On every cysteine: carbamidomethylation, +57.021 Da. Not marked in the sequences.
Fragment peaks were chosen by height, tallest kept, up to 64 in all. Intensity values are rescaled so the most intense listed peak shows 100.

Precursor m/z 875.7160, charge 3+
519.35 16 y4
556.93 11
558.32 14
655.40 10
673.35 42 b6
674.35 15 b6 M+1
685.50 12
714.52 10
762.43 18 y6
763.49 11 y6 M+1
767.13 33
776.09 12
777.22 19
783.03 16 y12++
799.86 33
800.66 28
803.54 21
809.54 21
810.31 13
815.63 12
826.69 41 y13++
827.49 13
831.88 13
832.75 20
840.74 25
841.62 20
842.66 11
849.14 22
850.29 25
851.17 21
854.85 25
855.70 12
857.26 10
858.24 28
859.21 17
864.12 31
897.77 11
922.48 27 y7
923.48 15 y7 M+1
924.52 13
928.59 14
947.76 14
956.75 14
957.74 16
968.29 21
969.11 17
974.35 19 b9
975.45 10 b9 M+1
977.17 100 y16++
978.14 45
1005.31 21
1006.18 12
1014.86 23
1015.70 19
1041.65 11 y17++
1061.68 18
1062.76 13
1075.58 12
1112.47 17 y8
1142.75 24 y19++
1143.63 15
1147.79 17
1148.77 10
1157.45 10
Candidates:
* DILSDEP[+15.9949]GMSPLEIW[+3.9949]CNESQER - 60%
* DILSDEPGM[+15.9949]SPLEIW[+3.9949]CNESQER - 25%
The site of the modification is ambiguous.

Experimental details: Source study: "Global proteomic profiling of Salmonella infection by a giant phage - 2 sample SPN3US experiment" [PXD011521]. Digestion: trypsin. Measurements were performed with LTQ Orbitrap Velos as the instrument. Fragments were measured at unit resolution, so match them within 0.5 m/z.